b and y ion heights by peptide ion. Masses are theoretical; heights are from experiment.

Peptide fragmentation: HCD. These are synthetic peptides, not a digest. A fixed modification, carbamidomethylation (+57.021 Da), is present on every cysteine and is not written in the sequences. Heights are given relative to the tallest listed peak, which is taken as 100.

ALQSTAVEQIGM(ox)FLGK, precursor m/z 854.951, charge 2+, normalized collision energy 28
147.113 (6) [y1]
185.128 (25) [b2]
204.134 (62) [y2]
313.187 (50) [b3]
317.218 (25) [y3]
400.219 (21) [b4]
464.287 (27) [y4]
572.304 (16) [b6]
668.344 (84) [y6]
671.372 (15) [b7]
781.428 (44) [y7]
909.486 (33) [y8]
1038.529 (100) [y9]
1041.557 (17) [b10]
1137.597 (69) [y10]
1208.634 (62) [y11]
1309.682 (25) [y12]
1396.714 (74) [y13]
1524.773 (12) [y14]

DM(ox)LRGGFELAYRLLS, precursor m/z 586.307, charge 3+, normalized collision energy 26
106.050 (17) [y1]
219.134 (7) [y2]
263.070 (9) [b2]
323.652 (1) [b6 2+]
326.195 (2) [y5 2+]
361.713 (9) [y6 2+]
376.154 (1) [b3]
397.187 (9) [b7 2+]
418.255 (13) [y7 2+]
461.708 (70) [b8 2+]
488.319 (13) [y4]
518.250 (40) [b9 2+]
532.255 (3) [b4]
553.769 (10) [b10 2+]
646.298 (6) [b6]
651.382 (89) [y5]
691.383 (4) [y12 2+]
713.351 (18) [b12 2+]
722.420 (100) [y6]
747.925 (13) [y13 2+]
769.893 (65) [b13 2+]
793.366 (20) [b7]
826.435 (39) [b14 2+]
835.504 (33) [y7]
922.409 (76) [b8]
964.546 (4) [y8]
1035.493 (11) [b9]
1106.530 (3) [b10]

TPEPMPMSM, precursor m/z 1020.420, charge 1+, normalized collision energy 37
150.058 (8) [y1]
199.108 (83) [b2]
237.090 (47) [y2]
328.150 (58) [b3]
368.131 (20) [y3]
425.203 (29) [b4]
465.184 (100) [y4]
556.244 (12) [b5]
596.224 (12) [y5]